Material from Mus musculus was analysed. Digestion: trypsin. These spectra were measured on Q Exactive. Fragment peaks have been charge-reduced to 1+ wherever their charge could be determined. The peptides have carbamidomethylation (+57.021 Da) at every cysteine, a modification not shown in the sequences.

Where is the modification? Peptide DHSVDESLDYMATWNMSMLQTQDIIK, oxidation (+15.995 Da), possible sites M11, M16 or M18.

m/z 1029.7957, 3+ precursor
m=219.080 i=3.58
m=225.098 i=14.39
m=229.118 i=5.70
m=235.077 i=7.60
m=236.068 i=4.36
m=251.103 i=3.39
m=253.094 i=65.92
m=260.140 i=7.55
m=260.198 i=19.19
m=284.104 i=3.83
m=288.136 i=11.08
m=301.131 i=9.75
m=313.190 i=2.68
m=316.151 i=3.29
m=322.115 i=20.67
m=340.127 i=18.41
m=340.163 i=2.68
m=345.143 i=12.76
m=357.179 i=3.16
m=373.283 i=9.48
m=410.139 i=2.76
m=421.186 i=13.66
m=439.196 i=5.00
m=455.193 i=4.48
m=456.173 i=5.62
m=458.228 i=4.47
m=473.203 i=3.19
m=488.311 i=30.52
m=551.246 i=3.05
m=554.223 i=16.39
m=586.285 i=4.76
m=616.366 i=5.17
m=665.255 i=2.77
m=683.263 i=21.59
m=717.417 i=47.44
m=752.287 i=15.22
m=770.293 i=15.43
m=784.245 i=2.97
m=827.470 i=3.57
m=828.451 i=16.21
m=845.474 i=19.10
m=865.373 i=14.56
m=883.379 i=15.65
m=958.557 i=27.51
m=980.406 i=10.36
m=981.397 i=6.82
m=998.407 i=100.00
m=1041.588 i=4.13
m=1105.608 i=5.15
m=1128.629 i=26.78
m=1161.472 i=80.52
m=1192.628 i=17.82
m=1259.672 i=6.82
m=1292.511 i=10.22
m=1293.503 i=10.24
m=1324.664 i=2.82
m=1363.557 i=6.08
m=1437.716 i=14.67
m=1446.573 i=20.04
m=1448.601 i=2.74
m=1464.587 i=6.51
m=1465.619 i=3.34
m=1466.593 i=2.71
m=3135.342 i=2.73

It is on M18, making the peptide DHSVDESLDYMATWNMSM(ox)LQTQDIIK. There is a fit between y9+ at 1105.608 and y10+ at 1192.628 and M18, and none between y9+ at 1105.608 and y10+ at 1192.628 and M16. M18, not M11, is consistent with y10+ at 1192.628, b11+ at 1292.511 and y12+ at 1437.716.

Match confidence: 99%
Assignments: int(MS) = 219.080, a2+ = 225.098, int(LD) = 229.118, int(SM(ox)) = 235.077, b2+ = 253.094, int(TW-CO) = 260.140, y2+ = 260.198, int(TW) = 288.136, int(WN) = 301.131, int(SLD) = 316.151, b3-H2O+ = 322.115, b3+ = 340.127, int(TQD) = 345.143, int(QDI) = 357.179, y3+ = 373.283, int(DYM) = 410.139, b4-H2O+ = 421.186, b4+ = 439.196, int(TQDI) = 458.228, int(QTQD) = 473.203, y4+ = 488.311, b5+ = 554.223, y5+ = 616.366, b6-H2O+ = 665.255, b6+ = 683.263, y6+ = 717.417, b7-H2O+ = 752.287, b7+ = 770.293, y7-H2O+ = 827.470, y7-NH3+ = 828.451, y7+ = 845.474, b8-H2O+ = 865.373, b8+ = 883.379, y8+ = 958.557, b9-H2O+ = 980.406, b9+ = 998.407, y9+ = 1105.608, y10-CH4SO+ = 1128.629, b10+ = 1161.472, y10+ = 1192.628, y11-CH4SO+ = 1259.672, b11+ = 1292.511, b12+ = 1363.557, y12+ = 1437.716, b13-H2O+ = 1446.573, b13+ = 1464.587